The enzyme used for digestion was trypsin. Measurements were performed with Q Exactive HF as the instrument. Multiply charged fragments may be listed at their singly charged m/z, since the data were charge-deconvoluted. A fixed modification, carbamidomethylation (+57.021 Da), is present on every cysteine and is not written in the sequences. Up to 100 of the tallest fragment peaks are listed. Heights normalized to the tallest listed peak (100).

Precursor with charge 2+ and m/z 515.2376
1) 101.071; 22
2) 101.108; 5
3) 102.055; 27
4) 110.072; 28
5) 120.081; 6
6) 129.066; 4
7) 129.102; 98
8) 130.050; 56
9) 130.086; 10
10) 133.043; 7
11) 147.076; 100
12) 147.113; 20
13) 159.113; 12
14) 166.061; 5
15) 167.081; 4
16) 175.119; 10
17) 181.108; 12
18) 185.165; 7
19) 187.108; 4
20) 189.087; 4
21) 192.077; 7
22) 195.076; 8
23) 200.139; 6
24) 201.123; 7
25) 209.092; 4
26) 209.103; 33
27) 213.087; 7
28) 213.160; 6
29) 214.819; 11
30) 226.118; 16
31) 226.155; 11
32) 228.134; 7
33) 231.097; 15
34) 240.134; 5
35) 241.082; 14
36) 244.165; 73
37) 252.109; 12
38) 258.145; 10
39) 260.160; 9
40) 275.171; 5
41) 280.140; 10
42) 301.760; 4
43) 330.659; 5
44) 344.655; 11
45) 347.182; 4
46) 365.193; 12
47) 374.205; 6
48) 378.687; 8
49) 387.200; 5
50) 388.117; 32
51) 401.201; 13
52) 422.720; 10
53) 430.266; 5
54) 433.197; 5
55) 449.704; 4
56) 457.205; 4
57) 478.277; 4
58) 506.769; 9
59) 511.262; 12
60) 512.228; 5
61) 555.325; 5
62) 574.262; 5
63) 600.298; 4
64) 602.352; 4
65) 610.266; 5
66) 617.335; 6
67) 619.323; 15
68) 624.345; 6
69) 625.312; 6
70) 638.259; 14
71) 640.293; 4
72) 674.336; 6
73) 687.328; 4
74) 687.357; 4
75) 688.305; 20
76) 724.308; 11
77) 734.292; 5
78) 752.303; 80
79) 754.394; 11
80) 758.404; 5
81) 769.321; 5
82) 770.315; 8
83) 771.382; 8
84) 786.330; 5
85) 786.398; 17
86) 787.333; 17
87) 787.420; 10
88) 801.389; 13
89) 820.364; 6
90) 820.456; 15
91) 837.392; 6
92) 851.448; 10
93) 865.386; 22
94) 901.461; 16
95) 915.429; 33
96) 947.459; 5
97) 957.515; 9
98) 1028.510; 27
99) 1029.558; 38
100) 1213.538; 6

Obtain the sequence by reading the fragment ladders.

Given a precursor m/z of 515.2376 and a charge of 2+, the neutral mass equals 1028.461 Da.

The y ladder begins at 19.018 (water plus a proton) and is read from the C-terminus:
y1 147.076: +128.058 = Q
y2 260.160: +113.084 = L/I
y3 374.205: +114.045 = N
y4 511.262: +137.057 = H
y5 624.345: +113.083 = L/I
y6 771.382: +147.037 = M(+15.99)
End of the y ladder to MH+: 258.09 = perhaps E + E

Combined: [258.09]M[Oxidation]LHNLQ. These steps give only the mass of each gap. L stands for leucine or isoleucine, which have the same mass.

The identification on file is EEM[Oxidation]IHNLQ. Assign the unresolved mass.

The gap of 258.09 is EE, calculated 258.085.
Whole peptide: calculated 1028.460 Da, measured 1028.461.

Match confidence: 0.99
Interpreted peaks:
101.071,imm(Q)
102.055,a1
110.072,imm(H)
129.066,y1-H2O
130.050,y1-NH3
147.076,y1
231.097,a2
241.082,b2-H2O
260.160,y2
365.193,internal-IHN
374.205,y3
388.117,b3-H2O
433.197,b7-H2O 2+
478.277,internal-IHNL
511.262,y4
512.228,internal-M[Oxidation]IHN
624.345,y5
638.259,b5-H2O
752.303,b6-H2O
770.315,b6
771.382,y6
865.386,b7-H2O